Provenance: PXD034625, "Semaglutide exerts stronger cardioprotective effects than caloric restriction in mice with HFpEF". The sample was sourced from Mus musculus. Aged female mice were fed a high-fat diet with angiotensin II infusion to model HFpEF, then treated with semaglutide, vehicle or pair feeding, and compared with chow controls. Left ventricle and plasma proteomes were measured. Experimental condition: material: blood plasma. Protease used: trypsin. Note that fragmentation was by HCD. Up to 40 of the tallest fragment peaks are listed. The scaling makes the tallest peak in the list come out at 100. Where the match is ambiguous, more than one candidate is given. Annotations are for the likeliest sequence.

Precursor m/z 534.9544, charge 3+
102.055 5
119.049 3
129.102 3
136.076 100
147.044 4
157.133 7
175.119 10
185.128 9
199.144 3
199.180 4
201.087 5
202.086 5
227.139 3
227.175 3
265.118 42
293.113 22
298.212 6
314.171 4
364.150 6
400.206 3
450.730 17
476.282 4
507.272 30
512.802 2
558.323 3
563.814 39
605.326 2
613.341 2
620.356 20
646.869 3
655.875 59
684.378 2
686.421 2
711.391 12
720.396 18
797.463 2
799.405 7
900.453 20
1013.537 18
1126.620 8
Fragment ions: 136.08 Imm-Y; 655.88 y11++; 265.12 a2; 563.81 y9++; 507.27 y8++; 293.11 b2; 620.36 y10++; 900.45 y7; 720.40 y12++; 1013.54 y8; 450.73 y7++; 711.39 y12-H2O++; 175.12 y1; 185.13 internal-AL; 1126.62 y9; 157.13 internal-AL-CO; 799.41 y6; 364.15 b3; 298.21 internal-ALL; 102.06 Imm-E; 201.09 internal-EA; 476.28 y4; 314.17 internal-EAL; 199.18 internal-LL-CO; 400.21 y6++; 646.87 y11-H2O++; 227.18 internal-LL; 605.33 y5
Assignment: YEALLLTH(cam)ETSIR - good
Mods: carbamidomethylation on H8
Formula: C71H115N19O23
Mass error: +0.0 ppm
Cleavages seen: 10 of 12
Source protein: Fibrinogen gamma chain (Fgg, Q8VCM7)
Taxon: Mus musculus
Measured neutral mass: 1601.841 Da
Residues the ladder does not order: T10-I12